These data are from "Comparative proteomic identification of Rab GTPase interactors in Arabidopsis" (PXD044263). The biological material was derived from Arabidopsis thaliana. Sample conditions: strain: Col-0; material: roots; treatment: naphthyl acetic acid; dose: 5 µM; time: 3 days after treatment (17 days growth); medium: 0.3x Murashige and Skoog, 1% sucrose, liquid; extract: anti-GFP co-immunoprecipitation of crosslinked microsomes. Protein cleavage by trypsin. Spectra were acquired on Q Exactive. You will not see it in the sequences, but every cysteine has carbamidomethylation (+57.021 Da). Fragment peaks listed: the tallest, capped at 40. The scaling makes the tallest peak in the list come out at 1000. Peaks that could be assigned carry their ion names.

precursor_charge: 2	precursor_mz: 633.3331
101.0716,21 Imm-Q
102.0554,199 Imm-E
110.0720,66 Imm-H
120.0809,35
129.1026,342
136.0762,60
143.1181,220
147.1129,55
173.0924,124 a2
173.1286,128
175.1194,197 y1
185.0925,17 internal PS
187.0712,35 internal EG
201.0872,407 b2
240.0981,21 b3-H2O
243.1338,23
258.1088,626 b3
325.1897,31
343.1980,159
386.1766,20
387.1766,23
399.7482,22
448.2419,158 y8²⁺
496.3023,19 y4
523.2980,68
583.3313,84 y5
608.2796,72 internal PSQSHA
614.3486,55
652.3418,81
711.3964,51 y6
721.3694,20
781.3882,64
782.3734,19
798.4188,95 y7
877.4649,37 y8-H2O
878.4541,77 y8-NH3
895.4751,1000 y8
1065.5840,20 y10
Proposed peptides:
1. AEGIPSQSHAIR, 0.99
Error: -0.6 ppm; Bonds covered: 8 of 11; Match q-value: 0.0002; Neutral mass: 1264.652 Da; Stretches of unproven order: A1-E2, H9-I11